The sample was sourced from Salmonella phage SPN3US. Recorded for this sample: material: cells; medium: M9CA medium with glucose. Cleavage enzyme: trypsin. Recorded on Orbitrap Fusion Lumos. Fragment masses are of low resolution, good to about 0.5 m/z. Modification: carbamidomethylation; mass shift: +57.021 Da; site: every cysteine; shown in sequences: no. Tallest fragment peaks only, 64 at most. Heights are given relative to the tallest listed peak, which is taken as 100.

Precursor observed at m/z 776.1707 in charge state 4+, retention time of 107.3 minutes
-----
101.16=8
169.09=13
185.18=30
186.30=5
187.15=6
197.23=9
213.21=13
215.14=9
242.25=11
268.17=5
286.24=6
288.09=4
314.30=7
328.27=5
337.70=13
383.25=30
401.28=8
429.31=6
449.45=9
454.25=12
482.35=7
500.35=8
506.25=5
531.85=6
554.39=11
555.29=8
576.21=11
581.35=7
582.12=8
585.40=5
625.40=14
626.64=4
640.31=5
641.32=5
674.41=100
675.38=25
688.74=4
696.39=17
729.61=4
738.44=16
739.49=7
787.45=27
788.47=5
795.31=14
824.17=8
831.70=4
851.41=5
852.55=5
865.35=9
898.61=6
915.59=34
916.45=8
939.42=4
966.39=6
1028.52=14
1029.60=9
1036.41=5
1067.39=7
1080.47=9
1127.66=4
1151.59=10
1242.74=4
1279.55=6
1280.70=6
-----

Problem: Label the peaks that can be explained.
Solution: 185.18 a2 | 213.21 b2 | 215.14 b4^2 | 286.24 a3 | 314.30 b3 | 337.70 y6^2 | 429.31 b4 | 500.35 a5 | 506.25 y4 | 576.21 b11^2 | 640.31 b12^2 | 674.41 y6 | 675.38 y6+i | 738.44 b14^2 | 787.45 y7 | 788.47 y7+i | 831.70 b16^2 | 865.35 b8 | 915.59 y8 | 916.45 y8+i | 1028.52 y9 | 1029.60 y9+i | 1080.47 b10 | 1127.66 y10 | 1151.59 b11 | 1242.74 y11 | 1279.55 b12 | 1280.70 b12+i

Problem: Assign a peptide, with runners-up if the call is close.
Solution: VITDVHEASQAQPVADVVDVIQLPAFLAR, probability 99%

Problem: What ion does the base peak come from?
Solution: At m/z 674.41 the ion is y6, which denotes the last 6 residues (PAFLAR), charge 1+.